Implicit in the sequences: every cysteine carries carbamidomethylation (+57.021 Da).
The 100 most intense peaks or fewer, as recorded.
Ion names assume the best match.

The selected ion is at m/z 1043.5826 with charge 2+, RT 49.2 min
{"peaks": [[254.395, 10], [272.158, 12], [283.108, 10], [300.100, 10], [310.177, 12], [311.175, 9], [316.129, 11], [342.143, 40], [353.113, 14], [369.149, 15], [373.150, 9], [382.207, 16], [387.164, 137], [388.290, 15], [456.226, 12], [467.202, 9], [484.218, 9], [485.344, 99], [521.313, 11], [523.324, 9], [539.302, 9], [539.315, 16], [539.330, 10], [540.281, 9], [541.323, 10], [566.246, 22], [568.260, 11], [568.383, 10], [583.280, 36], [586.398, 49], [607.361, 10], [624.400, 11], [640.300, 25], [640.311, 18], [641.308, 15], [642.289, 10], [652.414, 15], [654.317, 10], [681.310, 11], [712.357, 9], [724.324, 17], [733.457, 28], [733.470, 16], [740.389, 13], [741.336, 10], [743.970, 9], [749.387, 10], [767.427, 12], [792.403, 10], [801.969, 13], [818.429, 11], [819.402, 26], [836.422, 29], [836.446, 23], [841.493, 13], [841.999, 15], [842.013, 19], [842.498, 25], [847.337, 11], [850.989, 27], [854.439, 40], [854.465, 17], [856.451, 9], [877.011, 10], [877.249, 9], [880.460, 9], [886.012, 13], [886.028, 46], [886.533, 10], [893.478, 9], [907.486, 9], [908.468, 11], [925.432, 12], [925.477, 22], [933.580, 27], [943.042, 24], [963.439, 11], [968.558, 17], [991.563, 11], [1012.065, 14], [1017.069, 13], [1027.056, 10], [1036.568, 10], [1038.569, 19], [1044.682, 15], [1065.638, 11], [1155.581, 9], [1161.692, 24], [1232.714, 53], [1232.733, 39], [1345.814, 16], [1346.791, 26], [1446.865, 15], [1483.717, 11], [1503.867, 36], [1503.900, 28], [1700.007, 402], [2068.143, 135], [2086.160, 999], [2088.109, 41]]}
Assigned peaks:
388.290: y3
485.344: y4
586.398: y5
733.457: y6
933.580: y8
1161.692: y10
1232.733: y11
1345.814: y12
1446.865: y13
1503.867: y14
801.969: y15 2+
1700.007: y16
886.028: y17 2+
943.042: y18 2+
316.129: b3
387.164: b4
484.218: b5
583.280: b6
640.300: b7
854.439: b9
925.477: b10
1038.569: b11
568.383: y5-H2O
841.493: y16-H2O 2+
841.999: y16-NH3 2+
877.011: y17-H2O 2+
991.563: y19-NH3 2+
369.149: b4-H2O
566.246: b6-NH3
724.324: b8-NH3
836.422: b9-H2O
908.468: b10-NH3
1483.717: b15-NH3
2086.160: p
382.207: int. NAPV
641.308: b7 iso1
842.498: y16-NH3 2+ iso1
886.533: y17 2+ iso1
Assignment: SNNAPVGTIAIDSIFTPIKK
Conf.: 99%
Explained intensity: 70%
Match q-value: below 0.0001
Protein match: DNA-directed RNA polymerase subunit alpha (rpoA, A0A3M7LGB1)
Residues: 160-179
Taxon: Chryseobacterium nematophagum
Precursor neutral mass: 2085.151 Da

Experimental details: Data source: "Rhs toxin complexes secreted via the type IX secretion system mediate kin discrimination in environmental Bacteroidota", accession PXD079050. The sample was obtained from Chryseobacterium nematophagum. The sample: material: culture supernatant (secreted proteins); genotype: wild type; time: overnight culture; extract: TCA precipitation. Peptides were produced with trypsin as the protease. Which instrument? timsTOF HT.